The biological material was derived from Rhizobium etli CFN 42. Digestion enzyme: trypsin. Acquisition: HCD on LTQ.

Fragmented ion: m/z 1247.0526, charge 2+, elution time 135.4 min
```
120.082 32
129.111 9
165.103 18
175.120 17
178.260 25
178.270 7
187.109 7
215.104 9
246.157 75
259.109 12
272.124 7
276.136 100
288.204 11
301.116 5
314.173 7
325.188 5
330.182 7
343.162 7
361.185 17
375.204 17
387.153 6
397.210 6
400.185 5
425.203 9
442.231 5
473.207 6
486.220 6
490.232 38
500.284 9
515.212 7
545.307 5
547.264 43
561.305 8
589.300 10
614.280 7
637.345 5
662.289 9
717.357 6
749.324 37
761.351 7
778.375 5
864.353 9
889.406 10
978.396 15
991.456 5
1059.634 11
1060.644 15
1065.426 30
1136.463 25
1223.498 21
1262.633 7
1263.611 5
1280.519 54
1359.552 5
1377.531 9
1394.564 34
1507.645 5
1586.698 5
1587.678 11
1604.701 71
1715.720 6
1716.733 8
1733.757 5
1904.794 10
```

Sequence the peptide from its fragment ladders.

Precursor m/z 1247.0526 at 2+ works out to 2492.091 Da neutral mass.

Beginning at water plus a proton (19.018), read the y ions from the C-terminus:
y1 175.120: +156.102 = R
y2 246.157: +71.037 = A
y3 361.185: +115.028 = D
y4 547.264: +186.079 = W
y5 662.289: +115.025 = D
y6 749.324: +87.035 = S
y7 864.353: +115.029 = D
y8 978.396: +114.043 = N
y9 1065.426: +87.030 = S
y10 1136.463: +71.037 = A
y11 1223.498: +87.035 = S
y12 1280.519: +57.021 = G
y13 1394.564: +114.045 = N
y14 1507.645: +113.081 = L/I
y15 1604.701: +97.056 = P
y? 1904.794: +300.093 = a stretch of undetermined residues
Going from the last y ion to the whole peptide (MH+): 588.30 = a stretch of undetermined residues

For the b series, read from the N-terminus and start from a proton (1.007):
b2 276.136: +275.129 = tentatively F + Q, or K + M(+15.99), order unknown
b3 375.204: +99.068 = V
b4 490.232: +115.028 = D
b5 589.300: +99.068 = V
b7 761.351: +172.051 = tentatively D + G, order unknown
b8 889.406: +128.055 = Q

From these steps alone: [275.129 Da]VDV[172.051 Da]QPLNGSASNDSDWDAR. L = Leu or Ile.

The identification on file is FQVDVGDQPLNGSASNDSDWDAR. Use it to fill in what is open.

Gap 275.129 -> FQ (275.127)
Gap 172.051 -> GD (172.048)
Peptide mass: 2492.084 Da (calculated).

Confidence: almost certain
Ion assignments: 120.082 immonium F, 175.120 y1, 187.109 internal VD-CO, 215.104 internal VD, 246.157 y2, 259.109 b2-NH3, 272.124 internal DVG, 276.136 b2, 301.116 internal GDQ, 314.173 internal VDV, 325.188 internal PLN, 343.162 internal QVD, 361.185 y3, 375.204 b3, 387.153 internal DVGD, 400.185 internal VGDQ, 442.231 internal QVDV, 473.207 b4-NH3, 490.232 b4, 547.264 y4, 561.305 a5, 589.300 b5, 662.289 y5, 749.324 y6, 761.351 b7, 864.353 y7, 889.406 b8, 978.396 y8, 1065.426 y9, 1136.463 y10, 1223.498 y11, 1280.519 y12, 1377.531 y13-NH3, 1394.564 y13, 1507.645 y14, 1586.698 y15-H2O, 1587.678 y15-NH3, 1604.701 y15, 1715.720 y16-NH3, 1716.733 y16-NH3 isotope, 1904.794 y18